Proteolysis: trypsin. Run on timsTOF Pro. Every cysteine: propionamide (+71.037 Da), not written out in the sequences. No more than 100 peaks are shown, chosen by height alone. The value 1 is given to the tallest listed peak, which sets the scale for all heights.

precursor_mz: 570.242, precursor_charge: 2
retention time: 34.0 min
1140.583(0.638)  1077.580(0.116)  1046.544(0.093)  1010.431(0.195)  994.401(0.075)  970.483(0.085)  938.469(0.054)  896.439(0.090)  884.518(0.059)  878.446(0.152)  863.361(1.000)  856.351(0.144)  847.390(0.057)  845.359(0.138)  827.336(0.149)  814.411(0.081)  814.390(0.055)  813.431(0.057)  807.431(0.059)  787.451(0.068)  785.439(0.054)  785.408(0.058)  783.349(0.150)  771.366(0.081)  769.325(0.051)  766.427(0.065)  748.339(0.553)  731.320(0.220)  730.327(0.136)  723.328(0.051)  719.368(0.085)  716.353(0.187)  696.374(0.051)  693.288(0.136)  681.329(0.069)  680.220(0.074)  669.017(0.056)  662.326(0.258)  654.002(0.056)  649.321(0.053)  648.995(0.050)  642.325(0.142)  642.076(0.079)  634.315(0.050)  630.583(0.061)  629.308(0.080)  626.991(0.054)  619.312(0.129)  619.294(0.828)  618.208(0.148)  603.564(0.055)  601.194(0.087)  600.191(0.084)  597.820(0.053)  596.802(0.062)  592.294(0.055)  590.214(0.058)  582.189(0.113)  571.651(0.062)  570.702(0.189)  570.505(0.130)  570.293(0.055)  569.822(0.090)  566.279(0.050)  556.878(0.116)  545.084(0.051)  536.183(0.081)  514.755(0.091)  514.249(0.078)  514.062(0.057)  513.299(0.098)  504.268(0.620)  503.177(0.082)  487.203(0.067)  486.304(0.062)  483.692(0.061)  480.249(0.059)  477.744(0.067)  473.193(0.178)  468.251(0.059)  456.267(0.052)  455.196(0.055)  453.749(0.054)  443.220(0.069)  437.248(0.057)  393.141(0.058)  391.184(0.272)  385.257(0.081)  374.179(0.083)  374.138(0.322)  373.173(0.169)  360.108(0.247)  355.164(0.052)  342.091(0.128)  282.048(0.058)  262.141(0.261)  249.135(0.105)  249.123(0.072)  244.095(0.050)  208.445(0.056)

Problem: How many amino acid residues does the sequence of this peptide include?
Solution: 9 amino acid residues.

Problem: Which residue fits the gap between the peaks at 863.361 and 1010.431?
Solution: That is a gap of 147.070, so it matches phenylalanine (F) (residue mass 147.068).

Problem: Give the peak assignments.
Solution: a2 at 249.123; y2 at 262.141; y3-18 at 373.173; b3-18 at 374.138; y3-18 13C at 374.179; y3 at 391.184; internal DEDL at 473.193; internal EDLE at 487.203; b4-18 at 503.177; y4 at 504.268; b5-18 at 618.208; y5 at 619.294; y6-18 at 730.327; y6 at 748.339; y7-18 at 845.359; y7 at 863.361; y8 at 1010.431

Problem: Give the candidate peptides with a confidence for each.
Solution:
#1 EFDEDLEDK | confident, 99%